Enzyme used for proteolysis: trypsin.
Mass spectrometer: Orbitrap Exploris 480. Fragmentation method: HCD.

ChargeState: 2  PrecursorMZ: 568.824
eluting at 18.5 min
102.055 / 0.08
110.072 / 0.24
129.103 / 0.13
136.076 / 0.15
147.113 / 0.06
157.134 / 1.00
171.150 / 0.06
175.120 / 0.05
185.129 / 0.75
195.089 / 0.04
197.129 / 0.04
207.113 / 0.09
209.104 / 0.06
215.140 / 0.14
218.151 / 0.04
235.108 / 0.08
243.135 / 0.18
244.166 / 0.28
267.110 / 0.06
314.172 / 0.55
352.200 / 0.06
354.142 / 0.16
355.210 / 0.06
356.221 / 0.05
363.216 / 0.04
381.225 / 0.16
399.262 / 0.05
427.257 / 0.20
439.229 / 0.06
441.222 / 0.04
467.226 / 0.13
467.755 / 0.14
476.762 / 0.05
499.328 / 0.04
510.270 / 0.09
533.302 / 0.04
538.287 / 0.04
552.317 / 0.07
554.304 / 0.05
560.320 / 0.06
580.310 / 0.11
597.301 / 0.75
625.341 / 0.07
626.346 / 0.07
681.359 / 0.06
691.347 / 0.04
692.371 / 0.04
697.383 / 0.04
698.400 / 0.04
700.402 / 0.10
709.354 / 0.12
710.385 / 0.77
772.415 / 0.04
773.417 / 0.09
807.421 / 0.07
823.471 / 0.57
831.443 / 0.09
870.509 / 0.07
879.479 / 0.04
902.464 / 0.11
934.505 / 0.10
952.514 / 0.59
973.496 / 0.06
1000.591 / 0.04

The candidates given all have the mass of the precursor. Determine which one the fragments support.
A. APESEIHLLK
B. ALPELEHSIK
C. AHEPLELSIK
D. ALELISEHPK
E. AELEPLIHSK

Result: D, ALELISEHPK. A count of matched b and y ions gives 3 for A, 6 for B, 4 for C, 13 for D and 4 for E.

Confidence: 0.99
Ion assignments: y1 147.113 | y2 244.166 | y3 381.225 | y4 510.270 | y5 597.301 | y6 710.385 | y7 823.471 | y8 952.514 | y8++ 476.762 | y9++ 533.302 | b2 185.129 | b3 314.172 | b4 427.257 | y1-H2O 129.103 | y3-H2O 363.216 | y6-H2O 692.371 | y8-H2O 934.505 | y8-H2O++ 467.755 | a2 157.134 | a4 399.262 | int. LE-CO 215.140 | int. LE 243.135 | int. EH 267.110 | int. SEH 354.142 | int. LEL 356.221 | int. ISEH 467.226 | Imm-E 102.055 | Imm-H 110.072
Another precursor seems to contribute: YAEFALHER, 2+, precursor 568.28. Ions: y1 175.120 | b2 235.108 | y3 441.222 | y4 554.304 | y5 625.341 | y6 772.415